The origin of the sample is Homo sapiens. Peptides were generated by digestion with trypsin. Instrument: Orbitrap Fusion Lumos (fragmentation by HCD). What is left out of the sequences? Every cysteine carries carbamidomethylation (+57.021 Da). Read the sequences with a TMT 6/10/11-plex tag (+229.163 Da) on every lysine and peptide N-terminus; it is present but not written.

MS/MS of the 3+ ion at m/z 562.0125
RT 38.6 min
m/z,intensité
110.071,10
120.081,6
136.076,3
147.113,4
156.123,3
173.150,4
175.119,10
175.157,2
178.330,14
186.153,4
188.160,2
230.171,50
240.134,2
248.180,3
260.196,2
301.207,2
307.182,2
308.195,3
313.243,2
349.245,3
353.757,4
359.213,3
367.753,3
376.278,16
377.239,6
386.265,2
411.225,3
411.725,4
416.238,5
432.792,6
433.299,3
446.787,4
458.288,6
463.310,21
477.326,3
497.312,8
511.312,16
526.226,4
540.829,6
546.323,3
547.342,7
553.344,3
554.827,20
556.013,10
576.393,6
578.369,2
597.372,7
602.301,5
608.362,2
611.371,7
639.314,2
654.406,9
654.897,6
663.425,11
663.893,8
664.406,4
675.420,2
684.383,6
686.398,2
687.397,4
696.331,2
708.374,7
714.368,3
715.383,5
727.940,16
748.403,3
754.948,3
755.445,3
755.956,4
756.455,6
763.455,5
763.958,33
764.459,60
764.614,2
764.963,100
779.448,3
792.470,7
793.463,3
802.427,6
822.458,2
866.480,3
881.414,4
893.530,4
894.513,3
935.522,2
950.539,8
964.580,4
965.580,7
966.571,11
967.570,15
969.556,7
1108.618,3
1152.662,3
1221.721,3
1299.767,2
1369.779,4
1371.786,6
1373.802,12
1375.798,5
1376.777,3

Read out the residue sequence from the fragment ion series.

The precursor is at m/z 562.0125, its charge is 3+, and its neutral mass is 1683.016 Da.

y ladder, read from the C-terminal end, beginning with water plus a proton (19.018):
y1 376.278: +357.260 = K(+229.16)
y2 463.310: +87.032 = S
y3 576.393: +113.083 = L/I
y4 663.425: +87.032 = S
y5 792.470: +129.045 = E
y6 893.530: +101.060 = T
y7 950.539: +57.009 = G
Difference between MH+ and the last y ion: 733.48 = a gap that may be F + K(+229.16), after taking off the terminal +229.16 (this step gives no order)

b ions, from the N-terminus, starting at a proton (1.007):
b1 377.239: +376.232 = F with the terminal +229.16
b ion 1221.721: +844.482 = an unassigned stretch
Remaining mass between the last b ion and MH+ - H2O: 444.29 = a gap that may be K(+229.16) + S (this step gives no order)

The complement of y 950.539 lies 357.25 from b 377.239: K(+229.16)

The peptide in the match is FKGTESISK, at 1683.018 Da by calculation. The masses do not tell L from I, so that choice is not read from the ladders.

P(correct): 99%
Matched peaks:
tag ion	230.171
y2	463.310
b6 2+	554.827
b5 2+	511.312
y1	376.278
y4	663.425
parent-H2O 3+	556.013
y8 2+	654.406
y7	950.539
y5	792.470
b7 2+	611.371
imm F	120.081
b1	377.239
y3	576.393
y6	893.530
b4 2+	446.787
b2 2+	367.753
a1	349.245
b7	1221.721